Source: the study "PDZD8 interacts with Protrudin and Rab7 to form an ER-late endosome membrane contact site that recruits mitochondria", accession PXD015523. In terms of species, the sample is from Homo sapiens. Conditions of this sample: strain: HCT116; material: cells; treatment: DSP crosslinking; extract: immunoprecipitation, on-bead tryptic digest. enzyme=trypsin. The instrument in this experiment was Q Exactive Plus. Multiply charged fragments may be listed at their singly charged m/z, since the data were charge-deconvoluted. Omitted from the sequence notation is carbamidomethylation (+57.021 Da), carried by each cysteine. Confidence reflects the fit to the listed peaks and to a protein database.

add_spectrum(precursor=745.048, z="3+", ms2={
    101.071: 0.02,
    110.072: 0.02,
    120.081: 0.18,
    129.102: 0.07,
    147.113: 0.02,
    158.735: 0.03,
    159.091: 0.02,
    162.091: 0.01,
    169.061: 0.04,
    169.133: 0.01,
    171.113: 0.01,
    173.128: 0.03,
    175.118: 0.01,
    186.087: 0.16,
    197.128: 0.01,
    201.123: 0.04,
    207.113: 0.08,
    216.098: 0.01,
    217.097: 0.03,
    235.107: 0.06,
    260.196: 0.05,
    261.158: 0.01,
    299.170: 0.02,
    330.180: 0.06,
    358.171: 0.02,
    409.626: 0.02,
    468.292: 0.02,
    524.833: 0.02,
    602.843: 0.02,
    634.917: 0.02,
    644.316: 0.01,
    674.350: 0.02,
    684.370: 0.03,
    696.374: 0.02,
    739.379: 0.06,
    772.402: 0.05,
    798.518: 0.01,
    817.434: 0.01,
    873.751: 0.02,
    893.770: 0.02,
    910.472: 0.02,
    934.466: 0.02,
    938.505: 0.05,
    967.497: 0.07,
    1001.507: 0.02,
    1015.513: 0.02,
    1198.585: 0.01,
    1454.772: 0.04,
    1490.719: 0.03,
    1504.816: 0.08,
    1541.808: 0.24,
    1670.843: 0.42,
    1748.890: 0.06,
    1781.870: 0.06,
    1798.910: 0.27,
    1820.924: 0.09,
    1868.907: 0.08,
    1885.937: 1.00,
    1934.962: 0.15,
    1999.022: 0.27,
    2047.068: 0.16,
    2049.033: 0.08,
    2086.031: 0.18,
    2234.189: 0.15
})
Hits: {"GQLNADEISLRPAQSFLMNK with an M+1 precursor": 0.85}
Modified residues: none; Intensity explained: 25%; Order not fixed by the main ion series: G1-Q2, S9-Q14, S15-M18
Fragment annotation: 101.07 immonium Q, 120.08 immonium F, 129.10 y1-H2O, 147.11 y1, 169.06 b2-NH3, 186.09 b2, 261.16 y2, 299.17 b3, 674.35 b13-H2O^2, 696.37 y12^2, 739.38 y6, 817.43 y14^2, 910.47 y16^2, 967.50 y17^2, 1015.51 y18-NH3^2, 1504.82 y13, 1748.89 y15, 2047.07 y18, 2086.03 b19